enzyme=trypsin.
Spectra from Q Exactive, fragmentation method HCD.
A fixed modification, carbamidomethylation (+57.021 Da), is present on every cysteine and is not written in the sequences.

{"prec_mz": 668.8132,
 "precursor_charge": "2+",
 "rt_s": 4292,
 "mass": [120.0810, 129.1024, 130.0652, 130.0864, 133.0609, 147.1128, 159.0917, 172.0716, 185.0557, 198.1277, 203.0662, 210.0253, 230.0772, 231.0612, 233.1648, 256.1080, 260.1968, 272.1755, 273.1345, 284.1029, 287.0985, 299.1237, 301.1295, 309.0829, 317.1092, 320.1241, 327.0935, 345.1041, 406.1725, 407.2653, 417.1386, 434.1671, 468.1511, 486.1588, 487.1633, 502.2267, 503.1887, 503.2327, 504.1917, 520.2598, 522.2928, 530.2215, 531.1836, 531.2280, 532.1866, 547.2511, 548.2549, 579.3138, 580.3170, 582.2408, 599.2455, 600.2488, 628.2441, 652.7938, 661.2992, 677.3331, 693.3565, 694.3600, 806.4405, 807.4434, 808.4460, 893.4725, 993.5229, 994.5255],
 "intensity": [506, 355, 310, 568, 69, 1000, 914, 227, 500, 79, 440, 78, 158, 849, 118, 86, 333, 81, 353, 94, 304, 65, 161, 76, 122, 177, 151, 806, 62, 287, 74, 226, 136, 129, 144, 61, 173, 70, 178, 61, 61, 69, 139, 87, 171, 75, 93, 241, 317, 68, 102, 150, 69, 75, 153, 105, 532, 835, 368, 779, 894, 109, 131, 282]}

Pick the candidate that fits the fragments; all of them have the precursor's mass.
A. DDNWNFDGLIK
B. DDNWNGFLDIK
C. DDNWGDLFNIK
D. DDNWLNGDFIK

Option: D; peptide: DDNWLNGDFIK.

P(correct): 99%
Identified fragments: 120.08 (imm F); 129.10 (y1-H2O); 130.09 (y1-NH3); 147.11 (y1); 159.09 (imm W); 172.07 (int. NG); 203.07 (a2); 230.08 (int. DN); 231.06 (b2); 260.20 (y2); 273.13 (int. NW-CO); 287.10 (int. NGD); 301.13 (int. NW); 317.11 (a3); 320.12 (int. GDF); 327.09 (b3-H2O); 345.10 (b3); 407.27 (y3); 434.17 (int. NGDF); 503.19 (a4); 522.29 (y4); 531.18 (b4); 579.31 (y5); 693.36 (y6); 806.44 (y7)